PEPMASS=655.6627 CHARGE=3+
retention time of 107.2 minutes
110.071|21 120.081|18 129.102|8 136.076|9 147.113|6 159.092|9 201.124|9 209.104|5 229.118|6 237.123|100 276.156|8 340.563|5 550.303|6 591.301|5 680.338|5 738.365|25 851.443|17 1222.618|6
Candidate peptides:
  TYDLLHAWNIFSDIEK, 90%
Modified residues: none
Chemical formula: C92H133N21O27
Calculated mass: 1963.9680 Da
Mass error: -0.9 ppm
Cleavages seen: 7 of 15
Taxon: Solanum lycopersicum
Neutral mass: 1963.966 Da
Ions assigned: imm. H = 110.071, imm. F = 120.081, y1-H2O = 129.102, imm. Y = 136.076, y1 = 147.113, imm. W = 159.092, internal DL-CO = 201.124, internal HA = 209.104, internal DL = 229.118, a2 = 237.123, y2 = 276.156, y5 = 591.301, y11^2 = 680.338, y6 = 738.365, y7 = 851.443, y10 = 1222.618

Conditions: Origin (species): Solanum lycopersicum. Recorded for this sample: strain: Micro-Tom; material: stamens from 10 mm floral buds. Digestion of the proteins employed trypsin. Spectra from Q Exactive.